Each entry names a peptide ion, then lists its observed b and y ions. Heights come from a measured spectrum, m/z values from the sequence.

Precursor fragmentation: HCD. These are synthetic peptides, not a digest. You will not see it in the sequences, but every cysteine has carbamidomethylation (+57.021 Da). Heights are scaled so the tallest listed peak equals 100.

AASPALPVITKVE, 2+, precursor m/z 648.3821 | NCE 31
143.0815 (18) "b2+"; 148.0604 (5) "y1+"; 230.1135 (13) "b3+"; 247.1288 (7) "y2+"; 327.1663 (5) "b4+"; 375.2238 (16) "y3+"; 393.2420 (20) "y7++"; 398.2034 (18) "b5+"
449.7840 (9) "y8++"; 476.2715 (22) "y4+"; 511.2875 (17) "b6+"; 533.8290 (20) "y10++"; 577.3450 (3) "y11++"; 589.3555 (13) "y5+"; 608.3402 (1) "b7+"; 688.4240 (4) "y6+"
707.4086 (1) "b8+"; 785.4767 (100) "y7+"; 898.5608 (12) "y8+"; 921.5404 (1) "b10+"; 969.5979 (5) "y9+"; 1066.6506 (13) "y10+"; 1148.7037 (1) "b12+"; 1153.6827 (3) "y11+"

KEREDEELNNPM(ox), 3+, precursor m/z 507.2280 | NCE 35
166.0532 (42) "y1+"; 258.1448 (1) "b2+"; 263.1060 (100) "y2+"; 329.6614 (4) "b5++"; 377.1489 (1) "y3+"; 394.1827 (3) "b6++"; 414.2459 (1) "b3+"; 458.7040 (12) "b7++"
515.2460 (16) "b8++"; 543.2885 (1) "b4+"; 572.2675 (26) "b9++"; 629.2889 (26) "b10++"; 658.3155 (4) "b5+"; 677.8153 (2) "b11++"; 787.3581 (2) "b6+"; 916.4007 (6) "b7+"
1029.4847 (3) "b8+"; 1143.5277 (3) "b9+"

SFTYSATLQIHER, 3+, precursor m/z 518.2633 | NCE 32
175.1190 (52) "y1+"; 235.1077 (85) "b2+"; 304.1616 (40) "y2+"; 336.1554 (14) "b3+"; 441.2205 (89) "y3+"; 448.7511 (19) "y7++"; 484.2696 (37) "y8++"; 527.7856 (88) "y9++"
554.3045 (77) "y4+"; 609.3173 (19) "y10++"; 682.3631 (91) "y5+"; 795.4471 (63) "y6+"; 896.4948 (74) "y7+"; 967.5320 (56) "y8+"; 1054.5640 (100) "y9+"

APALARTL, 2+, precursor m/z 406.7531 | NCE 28
132.1019 (1) "y1+"; 169.0972 (32) "b2+"; 233.1496 (1) "y2+"; 240.1343 (9) "b3+"; 287.1896 (1) "y5++"; 290.6819 (1) "b6++"; 322.7081 (1) "y6++"; 341.2057 (1) "b7++"
353.2183 (2) "b4+"; 371.2345 (100) "y7++"; 389.2507 (3) "y3+"; 424.2554 (1) "b5+"; 460.2878 (27) "y4+"; 573.3719 (40) "y5+"; 580.3566 (1) "b6+"; 644.4090 (69) "y6+"
681.4042 (1) "b7+"; 741.4617 (8) "y7+"

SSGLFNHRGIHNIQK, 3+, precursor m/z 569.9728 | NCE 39
147.1128 (100) "y1+"; 175.0713 (34) "b2+"; 232.0928 (19) "b3+"; 275.1714 (20) "y2+"; 345.1768 (5) "b4+"; 388.2554 (5) "y3+"; 450.2278 (6) "b8++"; 502.2984 (8) "y4+"
535.2805 (7) "b10++"; 603.8100 (20) "b11++"; 639.3573 (12) "y5+"; 660.8314 (30) "b12++"; 682.3707 (20) "y11++"; 767.4235 (11) "y13++"; 809.4628 (5) "y7+"; 1206.6127 (5) "b11+"
1363.7341 (6) "y11+"

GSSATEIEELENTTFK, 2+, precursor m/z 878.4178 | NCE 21
145.0608 (1) "b2+"; 147.1128 (9) "y1+"; 232.0928 (3) "b3+"; 294.1812 (13) "y2+"; 303.1299 (10) "b4+"; 395.2289 (19) "y3+"; 404.1776 (16) "b5+"; 496.2766 (15) "y4+"
533.2202 (27) "b6+"; 610.3195 (31) "y5+"; 612.3113 (2) "y10++"; 646.3043 (38) "b7+"; 727.3565 (7) "y12++"; 739.3621 (45) "y6+"; 762.8751 (5) "y13++"; 775.3469 (18) "b8+"
806.3911 (9) "y14++"; 849.9070 (2) "y15++"; 852.4462 (34) "y7+"; 904.3894 (15) "b9+"; 981.4888 (44) "y8+"; 1017.4735 (15) "b10+"; 1110.5314 (100) "y9+"; 1146.5161 (11) "b11+"
1223.6154 (57) "y10+"; 1260.5590 (4) "b12+"; 1352.6580 (35) "y11+"; 1361.6067 (5) "b13+"; 1453.7057 (28) "y12+"; 1524.7428 (2) "y13+"; 1609.7228 (2) "b15+"

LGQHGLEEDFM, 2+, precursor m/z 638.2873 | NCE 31
150.0583 (47) "y1+"; 171.1128 (3) "b2+"; 297.1267 (43) "y2+"; 368.1928 (4) "b7++"; 412.1537 (1) "y3+"; 432.7141 (5) "b8++"; 436.2303 (10) "b4+"; 490.2276 (46) "b9++"
493.2518 (9) "b5+"; 563.7618 (4) "b10++"; 606.3358 (18) "b6+"; 735.3784 (20) "b7+"; 864.4210 (15) "b8+"; 979.4479 (100) "b9+"; 1126.5164 (25) "b10+"; 1162.4834 (2) "y10+"

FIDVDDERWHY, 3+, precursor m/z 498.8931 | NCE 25
182.0812 (7) "y1+"; 261.1598 (7) "b2+"; 319.1401 (2) "y2+"; 376.1867 (2) "b3+"; 395.6852 (7) "y5++"; 453.1987 (2) "y6++"; 505.2194 (1) "y3+"; 510.7121 (3) "y7++"
560.2463 (9) "y8++"; 617.7598 (100) "y9++"; 657.2991 (1) "b10++"; 661.3205 (1) "y4+"; 674.3018 (22) "y10++"; 705.3090 (1) "b6+"; 790.3631 (1) "y5+"; 905.3900 (1) "y6+"
1020.4170 (4) "y7+"

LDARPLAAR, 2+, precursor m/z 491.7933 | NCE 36
175.1190 (15) "y1+"; 229.1183 (5) "b2+"; 246.1561 (1) "y2+"; 264.1686 (7) "y5++"; 317.1932 (3) "y3+"; 333.7003 (2) "b6++"; 342.2192 (1) "y6++"; 369.2189 (2) "b7++"
377.7378 (100) "y7++"; 435.2512 (1) "y8++"; 456.2565 (3) "b4+"; 527.3300 (36) "y5+"; 666.3933 (3) "b6+"; 737.4304 (8) "b7+"; 808.4676 (2) "b8+"

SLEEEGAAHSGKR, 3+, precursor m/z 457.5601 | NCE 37
175.1190 (53) "y1+"; 201.1234 (53) "b2+"; 224.1373 (1) "y4++"; 292.6668 (41) "y5++"; 303.2139 (5) "y2+"; 328.1854 (25) "y6++"; 330.1660 (4) "b3+"; 360.2354 (29) "y3+"
363.7039 (13) "y7++"; 392.2146 (56) "y8++"; 447.2674 (100) "y4+"; 456.7359 (29) "y9++"; 521.2573 (15) "y10++"; 584.3263 (78) "y5+"; 585.7785 (16) "y11++"; 655.3634 (62) "y6+"
726.4006 (18) "y7+"; 783.4220 (57) "y8+"; 912.4646 (30) "y9+"; 1041.5072 (3) "y10+"

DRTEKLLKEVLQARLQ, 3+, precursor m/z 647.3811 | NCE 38
147.0764 (25) "y1+"; 260.1605 (9) "y2+"; 272.1353 (7) "b2+"; 372.2060 (16) "b6++"; 373.1830 (3) "b3+"; 416.2616 (8) "y3+"; 428.7480 (11) "b7++"; 487.2987 (32) "y4+"
492.7955 (25) "b8++"; 502.2256 (19) "b4+"; 542.8273 (8) "y9++"; 557.3168 (26) "b9++"; 606.8510 (18) "b10++"; 615.3573 (69) "y5+"; 630.3206 (39) "b5+"; 663.3930 (7) "b11++"
728.4413 (100) "y6+"; 743.4046 (38) "b6+"; 827.5098 (73) "y7+"; 856.4887 (39) "b7+"; 956.5524 (87) "y8+"; 984.5837 (9) "b8+"; 1084.6473 (23) "y9+"; 1113.6262 (4) "b9+"
1197.7313 (6) "y10+"

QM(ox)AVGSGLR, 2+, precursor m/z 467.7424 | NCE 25
175.1190 (3) "y1+"; 276.1013 (8) "b2+"; 288.2030 (1) "y2+"; 294.6768 (1) "y6++"; 330.1954 (1) "y7++"; 345.2245 (6) "y3+"; 347.1384 (2) "b3+"; 403.7131 (2) "y8++"
432.2565 (8) "y4+"; 446.2068 (2) "b4+"; 489.2780 (100) "y5+"; 503.2282 (1) "b5+"; 588.3464 (21) "y6+"; 647.2817 (1) "b7+"; 659.3835 (39) "y7+"; 760.3658 (1) "b8+"
806.4189 (2) "y8+"